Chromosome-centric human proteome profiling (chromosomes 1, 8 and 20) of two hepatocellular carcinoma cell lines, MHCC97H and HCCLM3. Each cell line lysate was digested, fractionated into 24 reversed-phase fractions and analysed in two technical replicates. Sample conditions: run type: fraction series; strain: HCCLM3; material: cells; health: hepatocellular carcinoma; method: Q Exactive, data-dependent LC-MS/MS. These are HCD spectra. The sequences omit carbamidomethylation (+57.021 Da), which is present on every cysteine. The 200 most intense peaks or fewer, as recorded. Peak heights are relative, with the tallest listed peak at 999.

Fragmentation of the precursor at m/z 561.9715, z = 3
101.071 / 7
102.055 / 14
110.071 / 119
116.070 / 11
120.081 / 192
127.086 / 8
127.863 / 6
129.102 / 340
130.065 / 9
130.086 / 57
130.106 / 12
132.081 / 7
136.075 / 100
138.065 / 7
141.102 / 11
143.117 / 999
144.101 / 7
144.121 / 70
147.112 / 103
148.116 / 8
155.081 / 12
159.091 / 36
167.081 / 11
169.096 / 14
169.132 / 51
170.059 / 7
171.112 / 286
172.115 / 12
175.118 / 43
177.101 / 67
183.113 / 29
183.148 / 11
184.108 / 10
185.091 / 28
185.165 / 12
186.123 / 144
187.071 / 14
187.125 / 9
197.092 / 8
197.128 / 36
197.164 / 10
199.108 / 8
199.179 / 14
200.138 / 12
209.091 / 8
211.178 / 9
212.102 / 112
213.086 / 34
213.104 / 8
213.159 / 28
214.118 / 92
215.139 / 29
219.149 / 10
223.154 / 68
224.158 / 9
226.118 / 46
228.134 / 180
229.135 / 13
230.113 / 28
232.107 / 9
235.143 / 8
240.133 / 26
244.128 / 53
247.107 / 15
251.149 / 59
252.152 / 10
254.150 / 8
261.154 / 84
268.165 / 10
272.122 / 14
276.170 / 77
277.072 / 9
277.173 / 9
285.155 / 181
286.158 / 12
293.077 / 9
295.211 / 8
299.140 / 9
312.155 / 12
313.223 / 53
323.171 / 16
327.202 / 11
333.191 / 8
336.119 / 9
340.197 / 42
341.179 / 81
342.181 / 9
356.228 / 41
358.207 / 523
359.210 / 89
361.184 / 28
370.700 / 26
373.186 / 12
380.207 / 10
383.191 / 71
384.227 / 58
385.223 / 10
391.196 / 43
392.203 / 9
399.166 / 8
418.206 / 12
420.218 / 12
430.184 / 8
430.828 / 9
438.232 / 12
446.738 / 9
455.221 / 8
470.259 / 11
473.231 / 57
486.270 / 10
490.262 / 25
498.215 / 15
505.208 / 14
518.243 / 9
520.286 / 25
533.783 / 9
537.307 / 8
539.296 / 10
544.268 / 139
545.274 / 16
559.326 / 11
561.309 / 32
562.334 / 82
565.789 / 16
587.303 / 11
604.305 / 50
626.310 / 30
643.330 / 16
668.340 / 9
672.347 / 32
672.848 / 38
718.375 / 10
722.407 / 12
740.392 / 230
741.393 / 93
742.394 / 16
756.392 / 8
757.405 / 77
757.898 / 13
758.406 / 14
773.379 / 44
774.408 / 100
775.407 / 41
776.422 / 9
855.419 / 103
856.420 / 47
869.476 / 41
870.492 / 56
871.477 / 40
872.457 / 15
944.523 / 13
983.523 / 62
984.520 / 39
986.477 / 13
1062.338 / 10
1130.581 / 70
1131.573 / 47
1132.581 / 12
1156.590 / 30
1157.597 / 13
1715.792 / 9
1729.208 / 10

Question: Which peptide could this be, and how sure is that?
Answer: GLGINVFKDPVADPNK (high, 99%)

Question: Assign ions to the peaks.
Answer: 147.112 -> y1+ | 261.154 -> y2+ | 358.207 -> y3+ | 473.231 -> y4+ | 544.268 -> y5+ | 740.392 -> y7+ | 370.700 -> y7++ | 855.419 -> y8+ | 1130.581 -> y10+ | 565.789 -> y10++ | 672.347 -> y12++ | 757.405 -> y14++ | 171.112 -> b2+ | 228.134 -> b3+ | 944.523 -> b9+ | 129.102 -> y1-H2O+ | 130.086 -> y1-NH3+ | 244.128 -> y2-NH3+ | 340.197 -> y3-H2O+ | 341.179 -> y3-NH3+ | 455.221 -> y4-H2O+ | 626.310 -> y6-NH3+ | 438.232 -> b5-NH3+ | 537.307 -> b6-NH3+ | 143.117 -> a2+ | 200.138 -> a3+ | 169.132 -> internal PV-CO | 184.108 -> internal PN-CO | 185.091 -> internal DP-CO | 186.123 -> internal NV-CO | 187.071 -> internal AD | 197.128 -> internal PV | 212.102 -> internal PN | 213.086 -> internal DP | 214.118 -> internal NV | 268.165 -> internal PVA | 276.170 -> internal FK | 285.155 -> internal GIN | 312.155 -> internal DPV | 327.202 -> internal INV | 361.184 -> internal NVF | 383.191 -> internal DPVA | 391.196 -> internal FKD | 490.262 -> internal VFKD | 120.081 -> F immonium | 130.106 -> y1-H2O+ isotope | 144.121 -> a2+ isotope | 148.116 -> y1+ isotope | 172.115 -> b2+ isotope | 187.125 -> internal NV-CO isotope | 213.104 -> internal PN isotope | 229.135 -> b3+ isotope | 277.173 -> internal FK isotope | 286.158 -> internal GIN isotope | 342.181 -> y3-NH3+ isotope | 359.210 -> y3+ isotope | 392.203 -> internal FKD isotope | 545.274 -> y5+ isotope | 672.848 -> y12++ isotope | 741.393 -> y7+ isotope | 742.394 -> y7+ 2nd isotope | 856.420 -> y8+ isotope